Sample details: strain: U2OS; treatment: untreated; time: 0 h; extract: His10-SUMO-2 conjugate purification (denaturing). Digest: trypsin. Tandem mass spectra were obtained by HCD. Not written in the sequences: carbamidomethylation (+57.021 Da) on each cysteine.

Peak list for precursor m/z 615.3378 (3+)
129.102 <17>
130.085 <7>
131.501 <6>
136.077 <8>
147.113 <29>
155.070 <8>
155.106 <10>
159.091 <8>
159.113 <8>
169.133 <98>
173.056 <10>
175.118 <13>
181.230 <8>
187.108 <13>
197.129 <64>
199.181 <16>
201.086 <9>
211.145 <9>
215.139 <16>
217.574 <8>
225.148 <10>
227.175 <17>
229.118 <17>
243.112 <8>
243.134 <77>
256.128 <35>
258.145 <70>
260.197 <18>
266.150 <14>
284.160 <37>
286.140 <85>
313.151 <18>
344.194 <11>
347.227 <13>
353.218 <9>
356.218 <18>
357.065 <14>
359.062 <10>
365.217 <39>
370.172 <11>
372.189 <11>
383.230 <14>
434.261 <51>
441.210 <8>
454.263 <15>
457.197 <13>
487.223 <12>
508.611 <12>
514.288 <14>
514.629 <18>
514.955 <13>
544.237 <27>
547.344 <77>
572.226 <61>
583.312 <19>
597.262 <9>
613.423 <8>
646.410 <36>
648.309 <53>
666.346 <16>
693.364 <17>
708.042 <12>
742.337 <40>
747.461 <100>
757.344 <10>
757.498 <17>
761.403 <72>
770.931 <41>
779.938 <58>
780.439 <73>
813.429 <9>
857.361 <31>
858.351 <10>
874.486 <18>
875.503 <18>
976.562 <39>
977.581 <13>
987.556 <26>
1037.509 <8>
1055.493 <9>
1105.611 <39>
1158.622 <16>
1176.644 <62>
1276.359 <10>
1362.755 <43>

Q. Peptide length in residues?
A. Peptide length = 18 residues.

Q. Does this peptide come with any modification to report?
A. No modification to report.

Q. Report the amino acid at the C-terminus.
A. Lysine (K)

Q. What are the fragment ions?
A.
  147.113 y1
  260.197 y2
  347.227 y3
  434.261 y4
  547.344 y5
  646.410 y6
  747.461 y7
  976.562 y9
  1105.611 y10
  1176.644 y11
  1362.755 y13
  779.938 y15^2
  173.056 b2
  286.140 b3
  129.102 y1-18
  130.085 y1-17
  770.931 y15-18^2
  258.145 a3
  266.150 PVS-18 internal
  284.160 PVS internal
  383.230 PVSV internal
  454.263 PVSVA internal
  583.312 PVSVAE internal
  780.439 y15^2 isotope

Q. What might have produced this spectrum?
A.
1) DGIPVSVAETQTVISSIK	0.99

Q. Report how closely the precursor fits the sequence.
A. theoretical_mz=615.3386; error=-1.2 ppm.

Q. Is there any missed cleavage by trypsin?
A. None were missed.

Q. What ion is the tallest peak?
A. The ion y7 gives the peak at m/z 747.461; it corresponds to the last 7 residues (TVISSIK), charge 1+.